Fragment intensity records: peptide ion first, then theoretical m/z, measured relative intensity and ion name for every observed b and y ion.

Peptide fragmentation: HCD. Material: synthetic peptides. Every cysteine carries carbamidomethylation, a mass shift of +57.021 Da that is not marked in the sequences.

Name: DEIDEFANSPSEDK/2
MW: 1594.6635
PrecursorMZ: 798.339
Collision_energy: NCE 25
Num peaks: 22
147.113 3 y1
245.077 100 b2
262.140 15 y2
358.161 35 b3
391.182 3 y3
473.188 21 b4
478.214 4 y4
562.249 1 y10^2
575.267 54 y5
602.230 25 b5
662.299 40 y6
676.304 16 y12^2
749.299 15 b6
776.342 52 y7
820.336 14 b7
847.379 79 y8
934.379 3 b8
994.448 69 y9
1021.411 12 b9
1123.490 27 y10
1238.517 70 y11
1351.601 10 y12

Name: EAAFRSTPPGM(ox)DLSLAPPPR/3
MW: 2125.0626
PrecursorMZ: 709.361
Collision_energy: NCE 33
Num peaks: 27
175.119 8 y1
201.087 6 b2
233.642 16 y4^2
272.172 9 y2
369.219 17 y7^2
369.224 17 y3
430.717 2 b8^2
466.277 100 y4
479.243 3 b9^2
537.314 45 y5
575.294 5 b5
581.271 4 b11^2
638.785 8 b12^2
650.398 24 y6
662.326 3 b6
682.356 13 y13^2
695.327 5 b13^2
737.430 46 y7
738.843 2 b14^2
763.373 46 b7
850.515 5 y8
860.426 3 b8
957.479 3 b9
965.541 7 y9
1014.500 7 b10
1161.536 3 b11
1276.563 7 b12

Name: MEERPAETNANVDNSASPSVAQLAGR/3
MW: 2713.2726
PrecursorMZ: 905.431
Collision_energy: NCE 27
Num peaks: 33
175.119 8 y1
232.140 7 y2
303.178 7 y3
416.262 8 y4
449.759 27 y9^2
493.275 7 y10^2
529.732 3 b9^2
544.320 6 y5
546.234 7 b4
565.251 12 b10^2
615.357 20 y6
622.272 18 b11^2
671.806 19 b12^2
714.426 4 y7
729.320 7 b13^2
786.341 3 b14^2
801.458 8 y8
829.857 13 b15^2
843.367 10 b7
865.376 3 b16^2
898.510 100 y9
908.892 3 b17^2
944.414 4 b8
985.543 56 y10
1056.580 27 y11
1129.494 12 b10
1143.612 17 y12
1243.537 17 b11
1257.655 9 y13
1342.606 15 b12
1372.682 19 y14
1457.633 9 b13
1816.777 3 b17

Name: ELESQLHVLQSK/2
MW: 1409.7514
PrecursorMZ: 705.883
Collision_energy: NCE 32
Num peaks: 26
147.113 56 y1
234.145 94 y2
243.134 62 b2
356.211 7 y6^2
362.203 30 y3
372.177 19 b3
412.753 7 y7^2
459.209 7 b4
475.287 79 y4
476.782 3 y8^2
520.298 42 y9^2
574.356 61 y5
584.820 45 y10^2
587.267 13 b5
641.362 28 y11^2
700.351 17 b6
711.415 100 y6
824.499 64 y7
837.410 34 b7
936.479 30 b8
952.557 21 y8
1039.589 62 y9
1049.563 21 b9
1168.632 51 y10
1177.621 8 b10
1264.653 11 b11

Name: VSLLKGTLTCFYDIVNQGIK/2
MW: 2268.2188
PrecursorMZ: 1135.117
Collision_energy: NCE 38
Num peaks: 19
147.113 44 y1
187.108 43 b2
260.197 25 y2
300.192 73 b3
317.218 46 y3
413.276 17 b4
445.277 30 y4
559.320 100 y5
598.392 19 b6
658.388 57 y6
699.440 18 b7
771.472 38 y7
886.499 32 y8
1049.563 15 y9
1196.631 13 y10
1356.662 13 y11
1457.709 11 y12
1498.761 5 b13
1728.863 4 y15